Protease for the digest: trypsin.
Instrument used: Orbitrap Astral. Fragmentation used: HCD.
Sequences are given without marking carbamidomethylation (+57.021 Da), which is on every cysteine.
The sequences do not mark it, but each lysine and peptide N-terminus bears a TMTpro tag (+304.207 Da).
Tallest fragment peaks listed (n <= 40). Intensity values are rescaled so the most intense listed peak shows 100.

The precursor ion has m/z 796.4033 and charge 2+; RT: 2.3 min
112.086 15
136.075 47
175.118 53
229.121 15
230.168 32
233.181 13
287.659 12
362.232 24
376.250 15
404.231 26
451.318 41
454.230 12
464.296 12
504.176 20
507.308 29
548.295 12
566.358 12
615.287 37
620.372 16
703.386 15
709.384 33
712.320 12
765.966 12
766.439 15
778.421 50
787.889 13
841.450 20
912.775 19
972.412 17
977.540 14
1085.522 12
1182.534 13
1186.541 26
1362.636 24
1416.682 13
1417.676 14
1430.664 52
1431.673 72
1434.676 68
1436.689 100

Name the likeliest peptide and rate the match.
TTINNEYNYR
Est. probability: 99%

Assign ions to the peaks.
112.086 Imm-R-NH3, 136.075 Imm-Y, 175.118 y1, 507.308 b2, 615.287 y4, 787.889 precursor-NH3++, 972.412 y7, 1186.541 y9, 1417.676 b9

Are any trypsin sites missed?
Count: 0.